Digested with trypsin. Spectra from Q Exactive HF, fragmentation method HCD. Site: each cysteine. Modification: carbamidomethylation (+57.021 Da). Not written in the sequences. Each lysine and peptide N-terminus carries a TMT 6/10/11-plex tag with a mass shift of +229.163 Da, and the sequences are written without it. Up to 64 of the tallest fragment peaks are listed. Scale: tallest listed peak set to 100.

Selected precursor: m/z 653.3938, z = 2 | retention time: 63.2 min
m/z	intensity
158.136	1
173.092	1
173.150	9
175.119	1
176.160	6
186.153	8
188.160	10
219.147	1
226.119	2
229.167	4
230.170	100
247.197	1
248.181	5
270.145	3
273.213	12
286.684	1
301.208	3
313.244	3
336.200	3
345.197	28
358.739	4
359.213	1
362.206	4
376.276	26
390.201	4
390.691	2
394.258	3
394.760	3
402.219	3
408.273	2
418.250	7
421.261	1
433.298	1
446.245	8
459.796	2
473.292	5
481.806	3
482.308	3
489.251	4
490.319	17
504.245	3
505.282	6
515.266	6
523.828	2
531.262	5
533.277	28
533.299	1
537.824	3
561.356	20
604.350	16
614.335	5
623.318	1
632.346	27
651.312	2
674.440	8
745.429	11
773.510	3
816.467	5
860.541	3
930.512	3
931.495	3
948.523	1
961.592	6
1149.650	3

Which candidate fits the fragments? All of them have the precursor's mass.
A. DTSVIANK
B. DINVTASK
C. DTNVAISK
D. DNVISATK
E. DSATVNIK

Selected: A, DTSVIANK. b and y ions matched in the spectrum: 14 for A, 4 for B, 6 for C, 4 for D and 4 for E.

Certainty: very high
Identified fragments:
y1	376.276
y2	490.319
y3	561.356
y4	674.440
y5	773.510
y6	860.541
y7	961.592
b1	345.197
b2	446.245
b3	533.277
b4	632.346
b5	745.429
b6	816.467
b7	930.512
y2-NH3	473.292
b3-H2O	515.266
b4-H2O	614.335
a2	418.250
a3	505.282
a4	604.350
tag ion	230.170